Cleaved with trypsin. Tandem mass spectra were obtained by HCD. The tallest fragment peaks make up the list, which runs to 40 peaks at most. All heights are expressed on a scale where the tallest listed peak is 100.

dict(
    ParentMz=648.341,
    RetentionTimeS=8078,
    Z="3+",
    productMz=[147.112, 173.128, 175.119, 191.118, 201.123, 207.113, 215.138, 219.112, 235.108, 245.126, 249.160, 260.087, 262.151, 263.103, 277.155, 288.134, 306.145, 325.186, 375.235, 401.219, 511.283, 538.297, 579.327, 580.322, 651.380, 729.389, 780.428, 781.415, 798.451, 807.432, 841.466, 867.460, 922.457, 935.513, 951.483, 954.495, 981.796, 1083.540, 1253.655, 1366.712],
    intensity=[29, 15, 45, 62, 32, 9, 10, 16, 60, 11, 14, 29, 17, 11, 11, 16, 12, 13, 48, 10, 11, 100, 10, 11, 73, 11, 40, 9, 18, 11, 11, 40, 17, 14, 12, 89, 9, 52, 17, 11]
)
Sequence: AFSLASLGLESSELYLSR
Certainty: near certain
Could also be: none
Theoretical neutral mass: 1942.0048 Da
Bonds covered: 13 of 17
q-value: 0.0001
Precursor neutral mass: 1942.001 Da
Stretches of unproven order: A1-F2, L4-S6, G8-L9
Labelled peaks:
ion	m/z
internal-SL-CO	173.128
y1	175.119
a2	191.118
internal-SL	201.123
internal-FS-CO	207.113
b2	219.112
internal-FS	235.108
y2-NH3	245.126
internal-LY-CO	249.160
y2	262.151
internal-LY	277.155
b3-H2O	288.134
b3	306.145
y3	375.235
b4-H2O	401.219
y4	538.297
y5	651.380
b8-H2O	729.389
y6	780.428
y7	867.460
y8	954.495
y9	1083.540
y11	1253.655
y12	1366.712